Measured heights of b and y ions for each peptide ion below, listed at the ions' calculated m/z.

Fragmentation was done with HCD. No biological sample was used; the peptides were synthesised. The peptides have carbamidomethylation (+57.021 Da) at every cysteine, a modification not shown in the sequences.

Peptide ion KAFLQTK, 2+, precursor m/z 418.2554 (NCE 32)
mz = 147.113; intensity = 99; ion = y1
mz = 200.139; intensity = 15; ion = b2
mz = 248.160; intensity = 39; ion = y2
mz = 376.219; intensity = 21; ion = y3
mz = 489.303; intensity = 30; ion = y4
mz = 636.372; intensity = 66; ion = y5
mz = 689.398; intensity = 14; ion = b6
mz = 707.409; intensity = 100; ion = y6

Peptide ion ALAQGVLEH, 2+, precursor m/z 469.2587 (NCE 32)
mz = 156.077; intensity = 93; ion = y1
mz = 185.128; intensity = 100; ion = b2
mz = 256.166; intensity = 16; ion = b3
mz = 285.119; intensity = 39; ion = y2
mz = 341.680; intensity = 7; ion = y6^2
mz = 377.198; intensity = 3; ion = y7^2
mz = 398.203; intensity = 44; ion = y3
mz = 497.272; intensity = 10; ion = y4
mz = 554.293; intensity = 93; ion = y5
mz = 682.352; intensity = 16; ion = y6
mz = 753.389; intensity = 90; ion = y7
mz = 866.473; intensity = 3; ion = y8

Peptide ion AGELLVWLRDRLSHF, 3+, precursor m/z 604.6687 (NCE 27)
mz = 129.066; intensity = 22; ion = b2
mz = 166.086; intensity = 30; ion = y1
mz = 258.108; intensity = 33; ion = b3
mz = 303.145; intensity = 4; ion = y2
mz = 371.193; intensity = 13; ion = b4
mz = 484.277; intensity = 4; ion = b5
mz = 522.291; intensity = 6; ion = y8^2
mz = 615.331; intensity = 21; ion = y9^2
mz = 664.865; intensity = 61; ion = y10^2
mz = 721.407; intensity = 100; ion = y11^2
mz = 755.430; intensity = 5; ion = b13^2
mz = 777.949; intensity = 87; ion = y12^2
mz = 823.960; intensity = 40; ion = b14^2
mz = 842.470; intensity = 42; ion = y13^2
mz = 870.981; intensity = 92; ion = y14^2

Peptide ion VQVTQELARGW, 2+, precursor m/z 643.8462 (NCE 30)
mz = 205.097; intensity = 2; ion = y1
mz = 228.134; intensity = 100; ion = b2
mz = 262.119; intensity = 3; ion = y2
mz = 301.674; intensity = 1; ion = y5^2
mz = 327.203; intensity = 16; ion = b3
mz = 418.220; intensity = 8; ion = y3
mz = 428.250; intensity = 4; ion = b4
mz = 430.225; intensity = 2; ion = y7^2
mz = 480.749; intensity = 2; ion = y8^2
mz = 489.257; intensity = 13; ion = y4
mz = 513.291; intensity = 1; ion = b9^2
mz = 530.283; intensity = 1; ion = y9^2
mz = 541.801; intensity = 1; ion = b10^2
mz = 556.309; intensity = 1; ion = b5
mz = 594.312; intensity = 1; ion = y10^2
mz = 602.341; intensity = 13; ion = y5
mz = 685.352; intensity = 1; ion = b6
mz = 731.383; intensity = 16; ion = y6
mz = 798.436; intensity = 3; ion = b7
mz = 859.442; intensity = 16; ion = y7
mz = 869.473; intensity = 1; ion = b8
mz = 960.490; intensity = 47; ion = y8
mz = 1025.574; intensity = 2; ion = b9
mz = 1059.558; intensity = 52; ion = y9
mz = 1082.595; intensity = 1; ion = b10
mz = 1187.617; intensity = 2; ion = y10

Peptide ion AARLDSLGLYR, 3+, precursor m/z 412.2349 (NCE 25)
mz = 143.081; intensity = 1; ion = b2
mz = 175.119; intensity = 4; ion = y1
mz = 226.137; intensity = 3; ion = y3^2
mz = 254.648; intensity = 4; ion = y4^2
mz = 264.150; intensity = 1; ion = b5^2
mz = 307.666; intensity = 4; ion = b6^2
mz = 311.190; intensity = 2; ion = y5^2
mz = 338.182; intensity = 25; ion = y2
mz = 364.208; intensity = 1; ion = b7^2
mz = 412.219; intensity = 6; ion = y7^2
mz = 451.266; intensity = 11; ion = y3
mz = 508.288; intensity = 100; ion = y4
mz = 527.294; intensity = 10; ion = b5
mz = 546.812; intensity = 2; ion = y9^2
mz = 582.330; intensity = 3; ion = y10^2
mz = 614.326; intensity = 52; ion = b6
mz = 621.372; intensity = 4; ion = y5
mz = 708.404; intensity = 1; ion = y6
mz = 727.410; intensity = 8; ion = b7
mz = 784.431; intensity = 8; ion = b8

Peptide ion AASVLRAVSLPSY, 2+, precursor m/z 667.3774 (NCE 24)
mz = 143.081; intensity = 1; ion = b2
mz = 182.081; intensity = 3; ion = y1
mz = 230.114; intensity = 1; ion = b3
mz = 269.113; intensity = 4; ion = y2
mz = 329.182; intensity = 1; ion = b4
mz = 366.166; intensity = 100; ion = y3
mz = 384.740; intensity = 1; ion = b8^2
mz = 428.256; intensity = 1; ion = b9^2
mz = 442.266; intensity = 1; ion = b5
mz = 479.250; intensity = 6; ion = y4
mz = 484.798; intensity = 2; ion = b10^2
mz = 533.324; intensity = 3; ion = b11^2
mz = 566.282; intensity = 2; ion = y5
mz = 576.840; intensity = 2; ion = b12^2
mz = 596.340; intensity = 1; ion = y11^2
mz = 598.367; intensity = 1; ion = b6
mz = 665.350; intensity = 1; ion = y6
mz = 669.404; intensity = 1; ion = b7
mz = 736.388; intensity = 1; ion = y7
mz = 768.473; intensity = 12; ion = b8
mz = 855.505; intensity = 7; ion = b9
mz = 892.489; intensity = 2; ion = y8
mz = 968.589; intensity = 79; ion = b10
mz = 1005.573; intensity = 2; ion = y9
mz = 1104.641; intensity = 1; ion = y10
mz = 1152.674; intensity = 2; ion = b12
mz = 1191.673; intensity = 1; ion = y11

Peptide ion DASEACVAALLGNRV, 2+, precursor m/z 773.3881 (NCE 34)
mz = 118.086; intensity = 3; ion = y1
mz = 187.071; intensity = 23; ion = b2
mz = 274.103; intensity = 17; ion = b3
mz = 274.187; intensity = 5; ion = y2
mz = 388.230; intensity = 9; ion = y3
mz = 403.146; intensity = 15; ion = b4
mz = 445.252; intensity = 72; ion = y4
mz = 474.183; intensity = 17; ion = b5
mz = 536.800; intensity = 1; ion = y10^2
mz = 558.336; intensity = 52; ion = y5
mz = 634.214; intensity = 7; ion = b6
mz = 671.420; intensity = 38; ion = y6
mz = 733.282; intensity = 5; ion = b7
mz = 742.457; intensity = 52; ion = y7
mz = 804.319; intensity = 6; ion = b8
mz = 813.494; intensity = 100; ion = y8
mz = 875.356; intensity = 4; ion = b9
mz = 912.562; intensity = 37; ion = y9
mz = 988.440; intensity = 2; ion = b10
mz = 1072.593; intensity = 46; ion = y10
mz = 1143.630; intensity = 30; ion = y11
mz = 1272.673; intensity = 5; ion = y12
mz = 1359.705; intensity = 2; ion = y13

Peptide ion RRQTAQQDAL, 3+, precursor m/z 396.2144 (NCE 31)
mz = 132.102; intensity = 16; ion = y1
mz = 307.180; intensity = 10; ion = b5^2
mz = 371.209; intensity = 16; ion = b6^2
mz = 435.239; intensity = 13; ion = b7^2
mz = 492.752; intensity = 100; ion = b8^2
mz = 528.271; intensity = 6; ion = b9^2

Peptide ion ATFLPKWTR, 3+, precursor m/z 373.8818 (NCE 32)
mz = 173.092; intensity = 7; ion = b2
mz = 175.119; intensity = 21; ion = y1
mz = 276.167; intensity = 7; ion = y2
mz = 295.674; intensity = 4; ion = y4^2
mz = 344.200; intensity = 38; ion = y5^2
mz = 400.742; intensity = 6; ion = y6^2
mz = 462.246; intensity = 41; ion = y3
mz = 590.341; intensity = 29; ion = y4
mz = 687.394; intensity = 100; ion = y5
mz = 800.478; intensity = 11; ion = y6